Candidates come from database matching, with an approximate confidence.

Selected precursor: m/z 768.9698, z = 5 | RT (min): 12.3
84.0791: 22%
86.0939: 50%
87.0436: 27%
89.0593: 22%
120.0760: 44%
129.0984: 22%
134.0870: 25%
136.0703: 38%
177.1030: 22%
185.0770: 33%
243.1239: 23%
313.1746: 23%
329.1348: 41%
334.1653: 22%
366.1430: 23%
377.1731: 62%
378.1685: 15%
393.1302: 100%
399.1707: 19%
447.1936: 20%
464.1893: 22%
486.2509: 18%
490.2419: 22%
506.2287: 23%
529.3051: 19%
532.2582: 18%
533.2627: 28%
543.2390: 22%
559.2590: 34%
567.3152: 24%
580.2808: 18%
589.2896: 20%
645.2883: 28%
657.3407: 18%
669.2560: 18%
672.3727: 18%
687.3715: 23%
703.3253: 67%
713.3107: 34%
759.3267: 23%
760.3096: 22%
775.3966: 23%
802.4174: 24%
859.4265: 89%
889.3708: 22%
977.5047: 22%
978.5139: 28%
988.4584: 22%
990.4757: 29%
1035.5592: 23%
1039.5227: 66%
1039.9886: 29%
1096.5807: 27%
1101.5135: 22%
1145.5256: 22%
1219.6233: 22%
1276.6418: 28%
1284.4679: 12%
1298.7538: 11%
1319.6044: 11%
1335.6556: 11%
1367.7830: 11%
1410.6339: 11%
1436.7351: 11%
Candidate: EDENTGITSLVVNDYIPSGYKPSLFLEGVNGEEVR (toss-up, 60%)
Observed mass: 3839.813 Da
Identified fragments:
532.2582: y4+
589.2896: y5+
703.3253: y6+
802.4174: y7+
859.4265: y8+
988.4584: y9+
1039.5227: y19++
759.3267: b7+
84.0791: immonium K-NH3
86.0939: immonium L/I

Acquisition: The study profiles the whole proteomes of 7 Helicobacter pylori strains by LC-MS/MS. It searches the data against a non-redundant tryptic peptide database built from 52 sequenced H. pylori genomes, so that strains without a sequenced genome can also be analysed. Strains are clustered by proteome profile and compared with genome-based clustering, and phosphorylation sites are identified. The sample: organism: Helicobacter pylori. Digest: trypsin.